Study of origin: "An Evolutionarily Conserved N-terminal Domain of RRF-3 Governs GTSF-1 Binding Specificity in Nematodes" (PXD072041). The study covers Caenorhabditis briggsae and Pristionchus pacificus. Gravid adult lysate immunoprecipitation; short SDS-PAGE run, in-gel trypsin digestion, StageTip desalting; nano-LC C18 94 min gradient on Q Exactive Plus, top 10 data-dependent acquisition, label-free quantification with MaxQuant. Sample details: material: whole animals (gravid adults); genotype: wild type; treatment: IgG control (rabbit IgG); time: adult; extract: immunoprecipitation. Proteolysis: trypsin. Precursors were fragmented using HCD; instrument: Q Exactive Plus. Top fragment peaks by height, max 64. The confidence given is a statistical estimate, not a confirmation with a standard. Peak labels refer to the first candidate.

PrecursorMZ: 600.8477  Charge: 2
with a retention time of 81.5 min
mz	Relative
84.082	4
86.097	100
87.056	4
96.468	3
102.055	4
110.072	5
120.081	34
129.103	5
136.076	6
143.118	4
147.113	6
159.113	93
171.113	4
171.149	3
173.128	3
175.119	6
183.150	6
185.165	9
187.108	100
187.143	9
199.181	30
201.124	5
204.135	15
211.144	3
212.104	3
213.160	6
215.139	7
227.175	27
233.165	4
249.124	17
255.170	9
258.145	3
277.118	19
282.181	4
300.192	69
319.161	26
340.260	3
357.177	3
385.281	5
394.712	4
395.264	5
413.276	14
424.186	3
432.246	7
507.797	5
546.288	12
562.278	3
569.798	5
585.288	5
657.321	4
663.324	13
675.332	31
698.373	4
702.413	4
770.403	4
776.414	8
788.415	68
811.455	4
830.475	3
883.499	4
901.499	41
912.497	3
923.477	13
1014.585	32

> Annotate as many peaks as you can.
84.082 [immonium K-NH3], 86.097 [immonium L/I], 87.056 [immonium N], 102.055 [immonium E], 129.103 [y(1)-H2O], 147.113 [y(1)], 159.113 [a(2)], 185.165 [int(VL-CO)], 187.108 [b(2)], 199.181 [int(LL-CO)], 204.135 [y(2)], 213.160 [int(VL)], 227.175 [int(LL)], 282.181 [b(3)-H2O], 300.192 [b(3)], 319.161 [y(3)], 340.260 [int(LLL)], 357.177 [int(LEN)], 385.281 [a(4)], 394.712 [y(7)^2+], 395.264 [b(4)-H2O], 413.276 [b(4)], 432.246 [y(4)], 507.797 [y(9)^2+], 546.288 [y(5)], 657.321 [y(6)-H2O], 675.332 [y(6)], 770.403 [y(7)-H2O], 788.415 [y(7)], 901.499 [y(8)], 1014.585 [y(9)]

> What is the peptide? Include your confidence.
SVLLLENLN(deam)GK - 99%

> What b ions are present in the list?
b2, b3 and b4.

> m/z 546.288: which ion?
m/z 546.288 = y(5); the last 5 residues (NLNGK), charge 1+.

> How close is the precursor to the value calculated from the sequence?
The calculated m/z comes out at 600.8454, for an error of +3.9 ppm.